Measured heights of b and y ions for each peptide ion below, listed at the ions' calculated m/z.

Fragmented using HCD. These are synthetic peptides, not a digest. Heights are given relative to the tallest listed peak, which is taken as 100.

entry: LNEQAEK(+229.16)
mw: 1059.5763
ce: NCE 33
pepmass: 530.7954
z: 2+
| mass | Relative (%) | assignment |
| --- | --- | --- |
| 576.3555 | 100.0 | y3 |
| 505.3183 | 75.0 | y2 |
| 376.2757 | 56.0 | y1 |
| 357.1768 | 37.0 | b3 |
| 228.1343 | 35.0 | b2 |
| 704.4140 | 34.0 | y4 |
| 833.4566 | 31.0 | y5 |
END

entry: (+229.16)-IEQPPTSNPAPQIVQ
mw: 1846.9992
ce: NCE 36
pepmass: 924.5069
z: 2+
| mass | Relative (%) | assignment |
| --- | --- | --- |
| 600.3555 | 100.0 | b3 |
| 1096.5836 | 37.0 | b8 |
| 472.2969 | 35.0 | b2 |
| 147.0764 | 27.0 | y1 |
| 584.3402 | 21.0 | y5 |
| 1264.6735 | 19.0 | b10 |
| 246.1448 | 16.0 | y2 |
| 343.2543 | 15.0 | b1 |
| 697.4082 | 11.0 | b4 |
| 982.5406 | 10.0 | b7 |
| 895.5087 | 8.0 | b6 |
| 1193.6364 | 5.0 | b9 |
| 359.2289 | 4.0 | y3 |
| 752.4301 | 2.0 | y7 |
| 1248.6583 | 2.0 | y12 |
| 487.2875 | 1.0 | y4 |
END

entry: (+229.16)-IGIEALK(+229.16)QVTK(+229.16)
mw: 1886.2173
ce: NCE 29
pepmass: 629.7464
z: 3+
| mass | Relative (%) | assignment |
| --- | --- | --- |
| 592.3943 | 100.0 | b7^2+ |
| 623.4184 | 100.0 | y7^2+ |
| 656.4236 | 100.0 | b8^2+ |
| 705.9579 | 100.0 | b9^2+ |
| 772.9924 | 100.0 | y10^2+ |
| 343.2543 | 50.0 | b1 |
| 477.3234 | 50.0 | y2 |
| 687.9397 | 50.0 | y8^2+ |
END

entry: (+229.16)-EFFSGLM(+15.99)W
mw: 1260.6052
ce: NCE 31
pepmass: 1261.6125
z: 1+
| mass | Relative (%) | assignment |
| --- | --- | --- |
| 910.4872 | 100.0 | b6 |
| 797.4031 | 87.0 | b5 |
| 653.3496 | 57.0 | b3 |
| 740.3817 | 52.0 | b4 |
| 506.2812 | 49.0 | b2 |
| 359.2128 | 41.0 | b1 |
| 1057.5226 | 12.0 | b7 |
| 352.1326 | 5.0 | y2 |
| 609.2701 | 2.0 | y5 |
END

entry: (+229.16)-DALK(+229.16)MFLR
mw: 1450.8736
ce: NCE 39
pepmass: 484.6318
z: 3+
| mass | Relative (%) | assignment |
| --- | --- | --- |
| 175.1190 | 100.0 | y1 |
| 509.3120 | 82.0 | b5^2+ |
| 443.7917 | 81.0 | b4^2+ |
| 582.8462 | 69.0 | b6^2+ |
| 554.3491 | 52.0 | y7^2+ |
| 639.3882 | 31.0 | b7^2+ |
| 345.1971 | 26.0 | b1 |
| 416.2343 | 13.0 | b2 |
| 518.8306 | 13.0 | y6^2+ |
| 529.3184 | 7.0 | b3 |
| 566.3119 | 6.0 | y4 |
| 288.2030 | 5.0 | y2 |
| 435.2714 | 5.0 | y3 |
| 462.2885 | 5.0 | y5^2+ |
END

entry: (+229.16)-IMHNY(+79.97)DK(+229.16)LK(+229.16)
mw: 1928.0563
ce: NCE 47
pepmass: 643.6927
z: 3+
| mass | Relative (%) | assignment |
| --- | --- | --- |
| 343.2543 | 100.0 | b1 |
| 376.2757 | 74.0 | y1 |
| 474.2948 | 62.0 | b2 |
| 423.8125 | 39.0 | y3^2+ |
| 489.3598 | 32.0 | y2 |
| 611.3537 | 26.0 | b3 |
| 725.3966 | 15.0 | b4 |
| 363.2019 | 8.0 | b4^2+ |
| 306.1805 | 6.0 | b3^2+ |
| 659.8622 | 6.0 | y6^2+ |
| 846.6177 | 4.0 | y3 |
| 961.6447 | 4.0 | y4 |
| 1083.4532 | 4.0 | b6 |
| 481.3260 | 3.0 | y4^2+ |
| 602.8408 | 3.0 | y5^2+ |
| 728.3917 | 3.0 | y7^2+ |
| 793.9119 | 3.0 | y8^2+ |
END

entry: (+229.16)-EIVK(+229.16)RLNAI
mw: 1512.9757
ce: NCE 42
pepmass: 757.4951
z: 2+
| mass | Relative (%) | assignment |
| --- | --- | --- |
| 359.2128 | 100.0 | b1 |
| 472.2969 | 42.0 | b2 |
| 521.8503 | 40.0 | y7^2+ |
| 571.3653 | 33.0 | b3 |
| 656.4293 | 32.0 | b7^2+ |
| 1155.7775 | 31.0 | y8 |
| 1042.6935 | 28.0 | y7 |
| 578.3924 | 24.0 | y8^2+ |
| 542.8658 | 20.0 | b5^2+ |
| 691.9478 | 16.0 | b8^2+ |
| 586.3671 | 15.0 | y5 |
| 928.6232 | 9.0 | b4 |
| 464.8152 | 8.0 | b4^2+ |
| 599.4078 | 8.0 | b6^2+ |
| 943.6250 | 8.0 | y6 |
END

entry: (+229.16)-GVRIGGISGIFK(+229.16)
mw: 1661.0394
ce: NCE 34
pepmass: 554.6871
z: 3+
| mass | Relative (%) | assignment |
| --- | --- | --- |
| 523.3442 | 100.0 | y2 |
| 780.4817 | 45.6 | y5 |
| 376.2757 | 44.3 | y1 |
| 693.4497 | 32.9 | y4 |
| 513.8165 | 27.9 | b9^2+ |
| 570.3585 | 24.0 | b10^2+ |
| 1026.6257 | 16.5 | b9 |
| 271.6842 | 15.2 | b3^2+ |
| 643.8928 | 15.2 | b11^2+ |
| 636.4282 | 12.7 | y3 |
| 1139.7098 | 12.7 | b10 |
| 385.2477 | 10.1 | b6^2+ |
| 485.3058 | 10.1 | b8^2+ |
| 1007.6087 | 10.1 | y8 |
| 386.2601 | 6.3 | b2 |
| 441.7898 | 6.3 | b7^2+ |
| 1286.7782 | 6.3 | b11 |
| 769.4882 | 5.1 | b6 |
| 882.5723 | 5.1 | b7 |
| 1120.6927 | 5.1 | y9 |
| 262.1757 | 3.8 | y2^2+ |
| 950.5872 | 3.8 | y7 |
| 969.6043 | 3.8 | b8 |
| 287.1917 | 2.5 | b1 |
| 356.7370 | 2.5 | b5^2+ |
| 542.3612 | 2.5 | b3 |
| 688.4348 | 2.5 | y11^2+ |
| 893.5658 | 2.5 | y6 |
| 318.7177 | 1.3 | y3^2+ |
| 328.2263 | 1.3 | b4^2+ |
| 638.9006 | 1.3 | y10^2+ |
END

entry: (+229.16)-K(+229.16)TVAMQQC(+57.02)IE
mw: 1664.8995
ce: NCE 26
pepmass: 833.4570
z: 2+
| mass | Relative (%) | assignment |
| --- | --- | --- |
| 703.3884 | 100.0 | b8^2+ |
| 759.9305 | 99.0 | b9^2+ |
| 623.3731 | 27.0 | b7^2+ |
| 559.3438 | 10.0 | b6^2+ |
| 421.1751 | 9.0 | y3 |
| 1117.6804 | 8.0 | b6 |
| 858.5813 | 7.0 | b4 |
| 989.6218 | 7.0 | b5 |
| 1245.7389 | 7.0 | b7 |
| 787.5442 | 6.0 | b3 |
| 495.3145 | 4.0 | b5^2+ |
| 587.4281 | 4.0 | b1 |
| 261.1445 | 3.0 | y2 |
| 549.2337 | 3.0 | y4 |
| 677.2923 | 3.0 | y5 |
| 688.4758 | 2.0 | b2 |
| 808.3328 | 2.0 | y6 |
| 879.3699 | 2.0 | y7 |
END

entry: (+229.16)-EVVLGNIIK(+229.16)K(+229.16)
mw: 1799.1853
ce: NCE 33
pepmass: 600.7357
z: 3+
| mass | Relative (%) | assignment |
| --- | --- | --- |
| 359.2128 | 100.0 | b1 |
| 458.2812 | 100.0 | b2 |
| 565.8867 | 100.0 | y6^2+ |
| 671.9630 | 100.0 | y8^2+ |
| 721.4971 | 100.0 | y9^2+ |
| 376.2757 | 50.0 | y1 |
| 423.8125 | 50.0 | y3^2+ |
| 557.3496 | 50.0 | b3 |
| 622.4288 | 50.0 | y7^2+ |
| 712.9657 | 50.0 | b9^2+ |
END